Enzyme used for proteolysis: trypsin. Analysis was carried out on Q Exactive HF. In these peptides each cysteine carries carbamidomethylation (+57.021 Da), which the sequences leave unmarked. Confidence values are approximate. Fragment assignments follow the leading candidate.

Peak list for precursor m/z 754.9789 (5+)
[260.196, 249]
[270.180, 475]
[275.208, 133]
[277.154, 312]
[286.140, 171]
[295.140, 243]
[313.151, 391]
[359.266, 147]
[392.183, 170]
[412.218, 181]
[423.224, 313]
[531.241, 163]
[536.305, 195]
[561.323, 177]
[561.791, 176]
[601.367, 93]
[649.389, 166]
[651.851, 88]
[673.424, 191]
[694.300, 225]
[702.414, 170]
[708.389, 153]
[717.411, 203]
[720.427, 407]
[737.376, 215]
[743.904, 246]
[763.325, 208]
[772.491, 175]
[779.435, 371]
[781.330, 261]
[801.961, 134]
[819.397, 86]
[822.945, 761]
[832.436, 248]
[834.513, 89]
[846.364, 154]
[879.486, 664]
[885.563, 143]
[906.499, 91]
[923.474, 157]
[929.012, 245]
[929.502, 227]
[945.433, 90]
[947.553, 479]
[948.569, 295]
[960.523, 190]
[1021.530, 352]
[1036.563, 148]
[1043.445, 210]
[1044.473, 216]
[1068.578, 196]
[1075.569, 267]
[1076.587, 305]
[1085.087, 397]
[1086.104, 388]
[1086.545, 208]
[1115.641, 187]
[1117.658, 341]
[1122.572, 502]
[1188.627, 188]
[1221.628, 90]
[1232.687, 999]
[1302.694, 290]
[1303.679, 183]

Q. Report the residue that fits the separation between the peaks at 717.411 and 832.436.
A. The observed gap, 115.025, agrees with the residue mass of aspartate (D), 115.027.

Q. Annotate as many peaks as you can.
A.
y2: 260.196
internal-PSQ-H2O: 295.140
internal-PSQ: 313.151
y3: 359.266
internal-NLPS: 412.218
b5: 531.241
y5: 561.323
y12 2+: 651.851
b6: 694.300
y13 2+: 708.389
y7: 717.411
y14 2+: 743.904
b7-H2O: 763.325
y15 2+: 779.435
b7: 781.330
y16 2+: 822.945
y8: 832.436
y17 2+: 879.486
y18 2+: 929.012
y9: 960.523
y20 2+: 1036.563
b9: 1043.445
y10: 1075.569
y21-NH3 2+: 1076.587
y21 2+: 1085.087
y11: 1188.627
y12: 1302.694

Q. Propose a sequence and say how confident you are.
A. GDKTEYSFDSGSTNLPSQVLSAALNLDKDGVSDVIK
Confidence: high, 99%
Another precursor seems to contribute: QVNAYATAPLFYSVGDTLFGK (3+), giving y7 737.376, b8 819.397, y9 923.474, y10 1086.545